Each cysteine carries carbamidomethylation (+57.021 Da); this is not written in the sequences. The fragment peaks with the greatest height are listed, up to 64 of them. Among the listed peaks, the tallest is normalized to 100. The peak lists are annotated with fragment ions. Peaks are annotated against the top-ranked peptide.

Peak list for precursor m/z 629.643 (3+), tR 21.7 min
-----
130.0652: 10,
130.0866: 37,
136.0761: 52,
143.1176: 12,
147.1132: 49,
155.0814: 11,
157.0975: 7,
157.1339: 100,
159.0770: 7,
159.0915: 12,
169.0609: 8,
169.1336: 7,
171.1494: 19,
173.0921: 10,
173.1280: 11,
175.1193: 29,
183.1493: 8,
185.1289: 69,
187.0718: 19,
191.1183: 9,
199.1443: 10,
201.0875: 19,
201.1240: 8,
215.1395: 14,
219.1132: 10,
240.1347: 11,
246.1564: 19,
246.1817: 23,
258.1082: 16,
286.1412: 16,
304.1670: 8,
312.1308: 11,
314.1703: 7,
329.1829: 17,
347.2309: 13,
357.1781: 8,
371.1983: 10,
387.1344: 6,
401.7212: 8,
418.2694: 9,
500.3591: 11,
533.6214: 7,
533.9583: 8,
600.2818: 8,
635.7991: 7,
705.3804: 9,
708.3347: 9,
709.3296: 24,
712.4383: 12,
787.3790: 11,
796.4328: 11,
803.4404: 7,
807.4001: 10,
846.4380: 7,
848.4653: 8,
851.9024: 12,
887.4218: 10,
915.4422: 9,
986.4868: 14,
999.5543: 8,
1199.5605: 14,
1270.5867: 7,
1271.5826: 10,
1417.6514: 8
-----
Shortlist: not identified

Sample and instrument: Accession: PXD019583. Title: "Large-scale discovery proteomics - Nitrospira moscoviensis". Taxon: Nitrospira moscoviensis. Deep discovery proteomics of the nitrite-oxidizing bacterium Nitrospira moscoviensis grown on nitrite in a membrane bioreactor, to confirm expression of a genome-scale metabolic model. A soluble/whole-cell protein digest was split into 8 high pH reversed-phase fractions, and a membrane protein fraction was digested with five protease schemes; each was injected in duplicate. The sample: strain: M-1; genome: NZ_CP011801.1; material: cells; medium: NOB mineral salts medium with nitrite; setting: membrane bioreactor, steady state; extract: membrane protein fraction (DDM solubilised). Proteolytic enzyme: trypsin. The spectra were recorded on Q Exactive.